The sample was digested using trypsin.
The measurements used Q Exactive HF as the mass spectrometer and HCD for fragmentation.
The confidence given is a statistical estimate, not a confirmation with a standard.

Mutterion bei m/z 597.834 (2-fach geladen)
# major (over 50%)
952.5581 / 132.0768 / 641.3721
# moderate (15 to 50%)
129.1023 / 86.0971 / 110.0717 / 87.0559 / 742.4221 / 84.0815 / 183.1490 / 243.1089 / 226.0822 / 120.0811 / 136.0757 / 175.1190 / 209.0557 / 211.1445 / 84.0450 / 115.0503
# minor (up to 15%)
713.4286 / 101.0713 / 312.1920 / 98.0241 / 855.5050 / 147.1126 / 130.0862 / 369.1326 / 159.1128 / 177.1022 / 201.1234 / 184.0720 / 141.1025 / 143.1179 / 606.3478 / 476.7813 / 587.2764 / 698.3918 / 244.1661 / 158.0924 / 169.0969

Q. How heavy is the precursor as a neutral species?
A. That works out to 1193.653 Da: (m/z − 1.00728) × 2.

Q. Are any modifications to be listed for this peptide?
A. Negative.

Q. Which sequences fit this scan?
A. NQPITPLQQR
P(correct): 0.99

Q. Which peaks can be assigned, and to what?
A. y8 at 952.5581 | y5 at 641.3721 | imm(L/I) at 86.0971 | a1 at 87.0559 | y6 at 742.4221 | internal PI-CO at 183.1490 | b2 at 243.1089 | b2-NH3 at 226.0822 | y1 at 175.1190 | internal PI at 211.1445 | imm(Q-NH3) at 84.0450 | imm(Q) at 101.0713 | internal PIT at 312.1920 | y7 at 855.5050 | y8^2 at 476.7813 | y1-NH3 at 158.0924

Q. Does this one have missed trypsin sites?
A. Zero missed sites.